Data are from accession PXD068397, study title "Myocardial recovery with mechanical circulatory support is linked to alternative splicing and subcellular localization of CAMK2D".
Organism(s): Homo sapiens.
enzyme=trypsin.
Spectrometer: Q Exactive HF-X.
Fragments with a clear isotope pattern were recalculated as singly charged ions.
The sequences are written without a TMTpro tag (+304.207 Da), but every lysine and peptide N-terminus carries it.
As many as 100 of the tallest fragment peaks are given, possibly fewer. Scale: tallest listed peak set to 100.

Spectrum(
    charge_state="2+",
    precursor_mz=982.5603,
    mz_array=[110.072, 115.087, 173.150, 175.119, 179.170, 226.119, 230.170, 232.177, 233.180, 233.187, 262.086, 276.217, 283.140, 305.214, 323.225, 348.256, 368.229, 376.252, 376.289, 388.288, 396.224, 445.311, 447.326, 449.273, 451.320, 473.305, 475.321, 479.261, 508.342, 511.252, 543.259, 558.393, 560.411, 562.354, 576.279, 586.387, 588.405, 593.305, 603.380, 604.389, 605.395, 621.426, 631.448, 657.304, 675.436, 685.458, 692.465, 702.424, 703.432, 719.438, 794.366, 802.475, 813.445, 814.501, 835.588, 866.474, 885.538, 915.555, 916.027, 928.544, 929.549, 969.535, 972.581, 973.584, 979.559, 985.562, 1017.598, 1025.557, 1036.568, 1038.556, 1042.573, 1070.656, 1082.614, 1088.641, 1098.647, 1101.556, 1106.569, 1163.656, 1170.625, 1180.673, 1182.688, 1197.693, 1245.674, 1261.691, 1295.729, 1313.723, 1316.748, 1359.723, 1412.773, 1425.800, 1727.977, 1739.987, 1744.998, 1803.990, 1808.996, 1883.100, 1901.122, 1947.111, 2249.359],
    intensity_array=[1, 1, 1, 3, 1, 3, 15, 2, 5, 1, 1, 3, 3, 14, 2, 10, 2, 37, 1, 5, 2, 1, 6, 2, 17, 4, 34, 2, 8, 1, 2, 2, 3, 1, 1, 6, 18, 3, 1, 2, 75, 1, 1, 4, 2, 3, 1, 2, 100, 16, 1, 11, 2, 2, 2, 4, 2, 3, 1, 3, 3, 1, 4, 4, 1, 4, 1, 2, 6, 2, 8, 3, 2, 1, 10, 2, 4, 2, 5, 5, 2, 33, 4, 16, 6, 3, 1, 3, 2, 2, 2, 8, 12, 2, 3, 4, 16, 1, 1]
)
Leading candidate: AVLDPQGLM(+15.99)NPGK, 0.99
Modifications: oxidation on M9
Chemical formula: C74[13C]14H148N18[15N]4O25S
Monoisotopic mass: 1963.1058 Da
Precursor mass error: +0.1 ppm
Share of listed intensity explained: 72%
Bond coverage: 11 of 12
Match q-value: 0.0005
Protein match: Probable D-lactate dehydrogenase, mitochondrial (LDHD, Q86WU2)
Taxon: Homo sapiens
Observed mass: 1963.106 Da
Stretches of unproven order: P5-Q6
Explained peaks:
703.432  b4
605.395  y3
376.252  b1
475.321  b2
1197.693  y9-CH4SO
588.405  b3
451.320  y1
1261.691  y9
719.438  y4
305.214  cleaved tag
802.475  y5-CH4SO
348.256  a1
1098.647  b8
508.342  y2
1295.729  b10-CH4SO
447.326  a2
973.584  y7-CH4SO isotope
866.474  y5
972.581  y7-CH4SO
985.562  b7
1245.674  b9
657.304  int. PQGLM(+15.99)N
1070.656  a8
283.140  int. PQG
226.119  int. PQ
929.549  b6 isotope
915.555  y6-CH4SO
1359.723  b10
928.544  b6
560.411  a3
396.224  int. PQGL
543.259  int. PQGLM(+15.99)
1425.800  y11-CH4SO
675.436  a4
979.559  y6
262.086  int. M(+15.99)N